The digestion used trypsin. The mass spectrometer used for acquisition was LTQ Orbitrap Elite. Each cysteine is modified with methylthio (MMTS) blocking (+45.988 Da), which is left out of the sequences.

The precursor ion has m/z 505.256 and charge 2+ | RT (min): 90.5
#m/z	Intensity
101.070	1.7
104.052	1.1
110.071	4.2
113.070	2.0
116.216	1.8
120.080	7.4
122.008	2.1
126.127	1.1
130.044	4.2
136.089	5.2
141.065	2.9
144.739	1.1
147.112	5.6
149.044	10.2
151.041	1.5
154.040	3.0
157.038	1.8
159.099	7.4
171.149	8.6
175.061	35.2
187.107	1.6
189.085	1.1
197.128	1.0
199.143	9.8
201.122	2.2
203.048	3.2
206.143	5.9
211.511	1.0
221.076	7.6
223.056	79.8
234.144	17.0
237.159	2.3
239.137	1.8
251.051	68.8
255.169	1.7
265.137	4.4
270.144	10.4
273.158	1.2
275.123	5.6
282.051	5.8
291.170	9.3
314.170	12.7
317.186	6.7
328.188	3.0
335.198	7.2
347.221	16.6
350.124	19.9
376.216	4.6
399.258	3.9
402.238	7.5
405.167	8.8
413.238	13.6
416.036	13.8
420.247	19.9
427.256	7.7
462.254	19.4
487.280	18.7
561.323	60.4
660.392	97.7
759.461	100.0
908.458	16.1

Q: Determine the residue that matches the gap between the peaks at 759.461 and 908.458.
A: A gap of 148.997 fits cysteine (C) with methylthio (MMTS) blocking, residue mass 148.997.

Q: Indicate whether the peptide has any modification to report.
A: No, nothing to report.

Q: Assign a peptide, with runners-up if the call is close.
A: TCVVVDISK, probability 99%

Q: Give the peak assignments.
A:
147.112: y_1
171.149: VV-CO internal
199.143: VV internal
201.122: IS internal
223.056: a_2
234.144: y_2
251.051: b_2
314.170: VVD internal
328.188: VDI internal
350.124: b_3
413.238: VVVD internal
427.256: VVDI internal
462.254: y_4
561.323: y_5
660.392: y_6
759.461: y_7
908.458: y_8

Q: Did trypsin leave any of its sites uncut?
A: None were missed.